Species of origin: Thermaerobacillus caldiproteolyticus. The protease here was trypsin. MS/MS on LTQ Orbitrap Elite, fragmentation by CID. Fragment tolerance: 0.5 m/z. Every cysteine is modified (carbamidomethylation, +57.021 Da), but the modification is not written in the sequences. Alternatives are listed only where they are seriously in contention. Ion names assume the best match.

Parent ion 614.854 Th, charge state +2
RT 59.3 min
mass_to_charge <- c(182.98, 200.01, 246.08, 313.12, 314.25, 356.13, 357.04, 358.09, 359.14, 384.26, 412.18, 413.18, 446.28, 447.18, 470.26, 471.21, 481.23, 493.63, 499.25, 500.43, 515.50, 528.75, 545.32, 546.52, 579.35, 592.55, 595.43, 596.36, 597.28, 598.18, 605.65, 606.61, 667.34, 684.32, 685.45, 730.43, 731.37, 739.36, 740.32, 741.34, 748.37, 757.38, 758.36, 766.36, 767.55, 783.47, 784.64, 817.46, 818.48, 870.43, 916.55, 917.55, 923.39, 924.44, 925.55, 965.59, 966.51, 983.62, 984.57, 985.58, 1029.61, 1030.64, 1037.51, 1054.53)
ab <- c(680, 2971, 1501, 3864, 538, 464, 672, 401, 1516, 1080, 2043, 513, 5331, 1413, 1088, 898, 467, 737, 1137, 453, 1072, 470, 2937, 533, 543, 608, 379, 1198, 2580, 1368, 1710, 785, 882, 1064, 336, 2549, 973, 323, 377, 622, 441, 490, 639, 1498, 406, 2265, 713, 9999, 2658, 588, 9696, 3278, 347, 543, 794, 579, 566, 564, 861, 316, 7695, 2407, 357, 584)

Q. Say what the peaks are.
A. 246.08 y2 +AR, 359.14 y3 +I, 446.28 y4 +S, 545.32 y5 +V, 730.43 y7 +NA, 817.46 y8 +S, 916.55 y9 +V, 1029.61 y10 +I, 515.50 y10^2+, 579.35 y11^2+ +Q, 200.01 b2 +AQ, 313.12 b3 +I, 412.18 b4 +V, 499.25 b5 +S, 684.32 b7 +NA, 783.47 b8 +V, 870.43 b9 +S, 983.62 b10 +I, 1054.53 b11 +A, 182.98 b2-NH3, 481.23 b5-H2O, 595.43 b6-H2O, 596.36 b6-NH3, 667.34 b7-NH3, 766.36 b8-NH3, 965.59 b10-H2O, 1037.51 b11-NH3, 384.26 a4, 605.65 prec-H2O^2+, 413.18 b4 13C, 447.18 y4 13C, 500.43 b5 13C, 685.45 b7 13C, 731.37 y7 13C, 767.55 b8-NH3 13C, 784.64 b8 13C, 818.48 y8 13C, 917.55 y9 13C, 1030.64 y10 13C

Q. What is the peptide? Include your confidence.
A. AQIVSNAVSIAR (0.99)

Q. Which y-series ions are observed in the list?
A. y2, y3, y4, y5, y7, y8, y9, y10 and y11.

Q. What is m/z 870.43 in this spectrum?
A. The identity of the m/z 870.43 peak is b9: the first 9 residues (AQIVSNAVS), charge 1+.

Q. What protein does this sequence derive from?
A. Phosphate butyryltransferase (HNR31_000141, A0A7V9Z3J5), residues 165 to 176.